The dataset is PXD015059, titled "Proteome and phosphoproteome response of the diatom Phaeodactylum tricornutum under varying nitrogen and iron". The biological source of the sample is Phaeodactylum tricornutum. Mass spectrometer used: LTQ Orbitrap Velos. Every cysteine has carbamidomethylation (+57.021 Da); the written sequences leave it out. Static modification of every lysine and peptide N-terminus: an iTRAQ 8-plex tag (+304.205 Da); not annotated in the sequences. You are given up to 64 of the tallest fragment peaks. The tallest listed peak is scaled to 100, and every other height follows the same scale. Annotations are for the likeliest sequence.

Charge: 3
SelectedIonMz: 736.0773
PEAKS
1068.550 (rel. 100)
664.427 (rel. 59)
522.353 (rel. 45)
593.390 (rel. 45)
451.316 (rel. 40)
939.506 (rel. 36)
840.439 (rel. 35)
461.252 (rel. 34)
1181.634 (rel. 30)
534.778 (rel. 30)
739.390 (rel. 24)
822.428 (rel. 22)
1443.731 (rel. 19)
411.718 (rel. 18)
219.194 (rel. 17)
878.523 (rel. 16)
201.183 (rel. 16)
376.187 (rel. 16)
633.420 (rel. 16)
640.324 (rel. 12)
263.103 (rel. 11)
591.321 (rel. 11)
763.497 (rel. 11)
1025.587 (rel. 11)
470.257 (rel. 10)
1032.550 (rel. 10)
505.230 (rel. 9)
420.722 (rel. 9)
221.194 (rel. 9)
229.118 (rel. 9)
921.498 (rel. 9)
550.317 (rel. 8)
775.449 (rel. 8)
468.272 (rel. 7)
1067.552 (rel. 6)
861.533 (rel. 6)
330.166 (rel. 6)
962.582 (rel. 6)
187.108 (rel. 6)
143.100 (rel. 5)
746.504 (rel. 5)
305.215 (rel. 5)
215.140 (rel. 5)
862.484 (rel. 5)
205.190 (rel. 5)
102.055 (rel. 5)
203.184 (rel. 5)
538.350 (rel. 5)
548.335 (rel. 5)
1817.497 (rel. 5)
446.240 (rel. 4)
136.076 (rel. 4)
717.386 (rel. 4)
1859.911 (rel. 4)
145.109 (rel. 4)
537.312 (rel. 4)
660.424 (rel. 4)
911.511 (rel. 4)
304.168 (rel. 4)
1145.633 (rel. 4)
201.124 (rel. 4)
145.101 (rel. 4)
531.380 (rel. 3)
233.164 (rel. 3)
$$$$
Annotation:
102.055 immonium E
136.076 immonium Y
201.124 internal VT
229.118 internal VE
263.103 internal FD
305.215 whole tag
330.166 internal TVE
376.187 internal LFD
451.316 y1
468.272 b1
505.230 internal ELFD
522.353 y2
593.390 y3
640.324 b3
664.427 y4
739.390 b4
763.497 y5
822.428 b5-H2O
840.439 b5
878.523 y6
911.511 a6
921.498 b6-H2O
939.506 b6
1025.587 y7
1068.550 b7
1181.634 b8
1443.731 b10
Assignment: YGDVTVELFDVAAAK, 0.99
PTMs: only the fixed ones; Calculated monoisotopic mass: 2205.2143 Da; Precursor error: -1.9 ppm; Residues the ladder does not order: G2-D3